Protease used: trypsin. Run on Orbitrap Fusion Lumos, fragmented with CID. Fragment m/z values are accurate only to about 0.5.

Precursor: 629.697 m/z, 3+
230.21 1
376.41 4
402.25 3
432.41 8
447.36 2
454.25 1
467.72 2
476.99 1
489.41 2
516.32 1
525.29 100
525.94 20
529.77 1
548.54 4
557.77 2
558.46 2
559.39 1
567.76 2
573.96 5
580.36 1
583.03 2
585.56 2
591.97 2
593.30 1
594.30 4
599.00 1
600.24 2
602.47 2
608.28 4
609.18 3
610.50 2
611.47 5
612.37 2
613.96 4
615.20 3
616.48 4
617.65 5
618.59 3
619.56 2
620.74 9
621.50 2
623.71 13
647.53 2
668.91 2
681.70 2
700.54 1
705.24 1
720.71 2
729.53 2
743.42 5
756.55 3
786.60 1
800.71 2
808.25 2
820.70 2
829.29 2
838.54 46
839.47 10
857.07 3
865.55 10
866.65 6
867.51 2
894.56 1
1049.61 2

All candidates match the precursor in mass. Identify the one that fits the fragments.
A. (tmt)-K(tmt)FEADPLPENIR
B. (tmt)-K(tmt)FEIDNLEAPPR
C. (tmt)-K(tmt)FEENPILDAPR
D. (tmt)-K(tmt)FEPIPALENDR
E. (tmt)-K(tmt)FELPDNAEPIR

Result: A, (tmt)-K(tmt)FEADPLPENIR. The matched b and y ions number 11 for A, 3 for B, 4 for C, 4 for D and 4 for E.

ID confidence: near certain
Peak annotations:
  402.25 y3
  838.54 y7
  432.41 b3^2
  1049.61 b5
  525.29 b5^2
  573.96 b6^2
  743.42 b9^2
  800.71 b10^2
  857.07 b11^2
  623.71 precursor-H2O^3
  839.47 y7 isotope